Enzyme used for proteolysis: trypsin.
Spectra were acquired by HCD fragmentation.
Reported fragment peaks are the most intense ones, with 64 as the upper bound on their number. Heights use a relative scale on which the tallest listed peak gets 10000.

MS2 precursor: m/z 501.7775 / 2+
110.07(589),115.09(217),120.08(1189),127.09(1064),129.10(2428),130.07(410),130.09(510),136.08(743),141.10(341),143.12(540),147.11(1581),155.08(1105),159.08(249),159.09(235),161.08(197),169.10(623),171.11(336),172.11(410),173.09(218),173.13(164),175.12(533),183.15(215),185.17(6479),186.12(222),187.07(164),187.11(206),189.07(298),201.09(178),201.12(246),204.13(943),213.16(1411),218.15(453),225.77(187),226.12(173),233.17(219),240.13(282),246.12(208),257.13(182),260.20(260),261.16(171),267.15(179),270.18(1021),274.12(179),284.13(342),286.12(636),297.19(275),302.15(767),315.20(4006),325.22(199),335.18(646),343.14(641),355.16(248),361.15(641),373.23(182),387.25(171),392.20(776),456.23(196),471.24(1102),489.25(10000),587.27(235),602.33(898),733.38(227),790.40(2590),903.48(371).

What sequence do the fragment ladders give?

A neutral mass of 1001.540 Da follows from the precursor at m/z 501.7775 with charge 2+.

y series read C-terminus first; origin at water plus a proton (19.018):
y1 147.11: +128.09 = K
y2 204.13: +57.02 = G
y3 335.18: +131.05 = M
y4 392.20: +57.02 = G
y5 489.25: +97.05 = P
y6 602.33: +113.08 = L/I
y7 733.38: +131.05 = M
y8 790.40: +57.02 = G
y9 903.48: +113.08 = L/I
Spacing between the final y ion and MH+: 99.07 = V

Starting from a proton (1.007), the b series reads from the N-terminus:
b2 213.16: +212.15 = a mass that would fit L/I + V
b3 270.18: +57.02 = G

Peptide match VLGMIPGMGK; calc. mass 1001.540 Da. The ladders do not distinguish L from I.

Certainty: high, 99%
Peaks accounted for:
| m/z | ion |
|---|---|
| 127.09 | int(PG-CO) |
| 129.10 | y1-H2O |
| 130.09 | y1-NH3 |
| 143.12 | int(LG-CO) |
| 147.11 | y1 |
| 155.08 | int(PG) |
| 161.08 | int(GM-CO) |
| 171.11 | int(LG) |
| 185.17 | a2 |
| 186.12 | y2-H2O |
| 187.11 | y2-NH3 |
| 189.07 | int(GM) |
| 204.13 | y2 |
| 213.16 | b2 |
| 270.18 | b3 |
| 286.12 | int(PGM) |
| 302.15 | int(LGM) |
| 335.18 | y3 |
| 343.14 | int(PGMG) |
| 392.20 | y4 |
| 489.25 | y5 |
| 602.33 | y6 |
| 733.38 | y7 |
| 790.40 | y8 |
| 903.48 | y9 |